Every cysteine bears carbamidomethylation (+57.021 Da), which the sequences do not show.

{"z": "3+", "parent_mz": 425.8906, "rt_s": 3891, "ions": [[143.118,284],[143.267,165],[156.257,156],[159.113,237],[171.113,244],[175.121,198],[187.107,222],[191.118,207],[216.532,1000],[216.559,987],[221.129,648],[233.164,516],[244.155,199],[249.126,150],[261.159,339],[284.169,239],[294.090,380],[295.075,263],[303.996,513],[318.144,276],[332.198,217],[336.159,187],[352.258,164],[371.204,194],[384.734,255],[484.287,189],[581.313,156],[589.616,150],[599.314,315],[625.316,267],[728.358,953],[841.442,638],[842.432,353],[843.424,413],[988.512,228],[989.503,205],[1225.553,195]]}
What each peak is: {"y2 +HK": 284.169, "y3 +S": 371.204, "y4 +L": 484.287, "y5 +D": 599.314, "y6 +E": 728.358, "y7 +L": 841.442, "y8 +F": 988.512, "b2 +VS": 187.107, "a2": 159.113}
Assignment: VSTFLEDLSHK
Probability: 99%
Share of listed intensity explained: 26% | Bonds covered: 8 of 10 | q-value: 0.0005 | Precursor neutral mass: 1274.650 Da

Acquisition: The biological source of the sample is Danio rerio. Experimental condition: material: photoreceptor outer segments (retina); genotype: bbs1 knockout; time: adult, 5 months; extract: sucrose gradient enriched outer segments. Proteolytic enzyme: trypsin. Instrument: Q Exactive HF, HCD.